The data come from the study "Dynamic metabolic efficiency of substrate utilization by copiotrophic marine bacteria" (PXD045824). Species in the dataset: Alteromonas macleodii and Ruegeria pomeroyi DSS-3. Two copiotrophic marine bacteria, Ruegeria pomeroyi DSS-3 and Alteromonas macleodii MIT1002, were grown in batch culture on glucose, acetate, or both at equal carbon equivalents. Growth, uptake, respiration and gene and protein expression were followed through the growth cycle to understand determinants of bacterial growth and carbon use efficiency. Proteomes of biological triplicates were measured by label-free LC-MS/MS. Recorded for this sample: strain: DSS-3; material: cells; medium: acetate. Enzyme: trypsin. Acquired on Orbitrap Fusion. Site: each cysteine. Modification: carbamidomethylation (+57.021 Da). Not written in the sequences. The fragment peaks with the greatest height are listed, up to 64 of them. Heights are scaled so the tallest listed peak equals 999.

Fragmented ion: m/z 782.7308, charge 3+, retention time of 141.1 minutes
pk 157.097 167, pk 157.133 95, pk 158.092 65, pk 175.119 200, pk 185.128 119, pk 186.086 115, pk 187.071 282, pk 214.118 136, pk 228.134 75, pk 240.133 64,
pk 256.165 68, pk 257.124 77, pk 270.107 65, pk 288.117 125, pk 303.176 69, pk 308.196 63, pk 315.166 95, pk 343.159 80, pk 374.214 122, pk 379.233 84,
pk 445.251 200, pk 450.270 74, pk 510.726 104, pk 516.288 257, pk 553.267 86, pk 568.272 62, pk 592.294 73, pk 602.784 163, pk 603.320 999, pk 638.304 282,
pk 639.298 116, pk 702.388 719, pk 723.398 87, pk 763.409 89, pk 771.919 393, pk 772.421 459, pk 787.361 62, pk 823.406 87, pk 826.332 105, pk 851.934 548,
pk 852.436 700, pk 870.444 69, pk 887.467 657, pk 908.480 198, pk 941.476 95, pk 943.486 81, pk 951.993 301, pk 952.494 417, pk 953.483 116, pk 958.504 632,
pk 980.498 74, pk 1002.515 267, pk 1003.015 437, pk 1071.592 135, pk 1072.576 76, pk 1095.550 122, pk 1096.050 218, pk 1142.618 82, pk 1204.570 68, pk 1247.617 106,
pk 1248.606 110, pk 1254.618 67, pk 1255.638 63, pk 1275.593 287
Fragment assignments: no assignments
Proposed sequence: no confident match